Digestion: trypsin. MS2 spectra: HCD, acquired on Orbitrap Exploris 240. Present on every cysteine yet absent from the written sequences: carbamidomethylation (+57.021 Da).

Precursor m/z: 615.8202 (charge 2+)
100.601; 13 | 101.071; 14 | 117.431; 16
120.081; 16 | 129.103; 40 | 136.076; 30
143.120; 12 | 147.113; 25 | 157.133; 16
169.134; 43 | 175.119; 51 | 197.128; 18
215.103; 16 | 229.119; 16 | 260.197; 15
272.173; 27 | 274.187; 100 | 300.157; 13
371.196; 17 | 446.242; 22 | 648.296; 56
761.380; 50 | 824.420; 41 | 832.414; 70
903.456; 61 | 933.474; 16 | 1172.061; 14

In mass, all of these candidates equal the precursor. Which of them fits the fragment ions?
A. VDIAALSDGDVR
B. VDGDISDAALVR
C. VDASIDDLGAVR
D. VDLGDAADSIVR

Best fit: A

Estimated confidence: very high
Peak annotations:
175.119: y1
215.103: b2
229.119: DI internal
274.187: y2
300.157: DIA internal
371.196: DIAA internal
446.242: y4
648.296: y6
761.380: y7
824.420: b9-H2O
832.414: y8
903.456: y9